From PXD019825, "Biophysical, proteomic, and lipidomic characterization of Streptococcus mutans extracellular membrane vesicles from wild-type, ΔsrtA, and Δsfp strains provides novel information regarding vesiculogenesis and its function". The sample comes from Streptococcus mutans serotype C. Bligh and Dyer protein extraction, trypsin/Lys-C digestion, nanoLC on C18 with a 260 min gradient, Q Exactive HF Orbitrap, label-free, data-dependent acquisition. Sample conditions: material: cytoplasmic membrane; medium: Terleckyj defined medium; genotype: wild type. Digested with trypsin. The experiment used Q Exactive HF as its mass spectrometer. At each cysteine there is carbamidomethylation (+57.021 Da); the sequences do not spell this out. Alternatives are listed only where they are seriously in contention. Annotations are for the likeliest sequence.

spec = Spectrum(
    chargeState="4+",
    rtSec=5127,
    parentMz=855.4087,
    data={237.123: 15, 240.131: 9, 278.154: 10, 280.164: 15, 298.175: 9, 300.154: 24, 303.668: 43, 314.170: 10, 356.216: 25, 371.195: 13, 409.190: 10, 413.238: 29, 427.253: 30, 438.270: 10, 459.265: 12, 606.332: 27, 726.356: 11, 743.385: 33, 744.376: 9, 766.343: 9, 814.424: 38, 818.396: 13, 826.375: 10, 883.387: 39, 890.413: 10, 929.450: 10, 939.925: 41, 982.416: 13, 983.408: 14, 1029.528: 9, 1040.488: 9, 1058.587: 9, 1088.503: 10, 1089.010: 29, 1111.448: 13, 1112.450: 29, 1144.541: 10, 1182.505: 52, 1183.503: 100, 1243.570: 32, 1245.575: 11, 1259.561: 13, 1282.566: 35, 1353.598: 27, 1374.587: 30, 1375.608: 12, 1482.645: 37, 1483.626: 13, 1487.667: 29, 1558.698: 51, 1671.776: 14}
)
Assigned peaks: 240.131 is b2-H2O | 280.164 is int. PSI-H2O | 298.175 is int. PSI | 300.154 is int. EAV | 303.668 is y5(2+) | 459.265 is y4 | 606.332 is y5 | 726.356 is y6-NH3 | 743.385 is y6 | 814.424 is y7 | 818.396 is b15-H2O(2+) | 826.375 is b22(3+) | 883.387 is y15(2+) | 929.450 is b8 | 939.925 is y16(2+) | 1029.528 is y9 | 1040.488 is b9-H2O | 1088.503 is y19(2+) | 1144.541 is y10 | 1243.570 is b11 | 1245.575 is y22(2+) | 1259.561 is y11 | 1374.587 is y12 | 1487.667 is y13
Top hit: EKEDKEAVENAPSILDYLDDDSQAHFQGVR
Probability: 0.90
Mods: none | Formula: C146H224N40O55 | Precursor mass error: +2.8 ppm | Matched intensity: 44% | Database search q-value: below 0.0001 | Organism: Streptococcus mutans | Precursor neutral mass: 3417.606 Da | Order not fixed by the main ion series: E1-V8, E9-A11, P12-I14, D16-Y17, Q27-R30
Likely interfering peptide: LIEAVAETDEDLMMK (2+), giving 356.216 is b3 | 409.190 is y3 | 427.253 is b4 | 766.343 is y6 | 982.416 is y8 | 1111.448 is y9